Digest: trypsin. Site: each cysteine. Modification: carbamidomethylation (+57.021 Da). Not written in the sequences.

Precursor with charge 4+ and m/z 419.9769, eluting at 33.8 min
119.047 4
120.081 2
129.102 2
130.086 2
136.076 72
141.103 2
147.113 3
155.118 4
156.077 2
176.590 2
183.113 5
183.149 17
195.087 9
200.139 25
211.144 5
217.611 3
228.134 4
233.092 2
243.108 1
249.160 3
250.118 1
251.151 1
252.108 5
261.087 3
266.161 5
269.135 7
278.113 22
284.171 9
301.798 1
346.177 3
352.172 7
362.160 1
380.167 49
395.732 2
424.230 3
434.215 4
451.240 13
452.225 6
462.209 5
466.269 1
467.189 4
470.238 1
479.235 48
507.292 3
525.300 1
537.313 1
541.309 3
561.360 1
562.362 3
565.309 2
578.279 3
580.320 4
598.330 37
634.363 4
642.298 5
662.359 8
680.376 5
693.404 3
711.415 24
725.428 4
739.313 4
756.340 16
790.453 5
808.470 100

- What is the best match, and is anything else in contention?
  HGGQVYNIPLGGSLHK
Est. probability: 99%
Competing matches: nothing close

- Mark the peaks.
  y1-H2O at 129.102 | y1-NH3 at 130.086 | imm Y at 136.076 | y1 at 147.113 | int. IP-CO at 183.149 | b2 at 195.087 | int. QV-CO at 200.139 | int. IP at 211.144 | int. QV at 228.134 | int. GGQ at 243.108 | int. YN-CO at 250.118 | int. LH at 251.151 | b3 at 252.108 | y2-H2O at 266.161 | int. YN at 278.113 | y2 at 284.171 | a4 at 352.172 | b4-H2O at 362.160 | b4 at 380.167 | y8-H2O^2 at 395.732 | a5 at 451.240 | b5-NH3 at 462.209 | b5 at 479.235 | int. PLGGSL at 525.300 | y5 at 541.309 | y6-H2O at 580.320 | y6 at 598.330 | b6 at 642.298 | y7-H2O at 693.404 | y7 at 711.415 | b7-NH3 at 739.313 | b7 at 756.340 | y8-H2O at 790.453 | y8 at 808.470

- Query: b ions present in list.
  b2, b3, b4, b5, b6 and b7.

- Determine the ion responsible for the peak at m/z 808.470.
  The signal at m/z 808.470 is annotated y8: the last 8 residues (PLGGSLHK), charge 1+.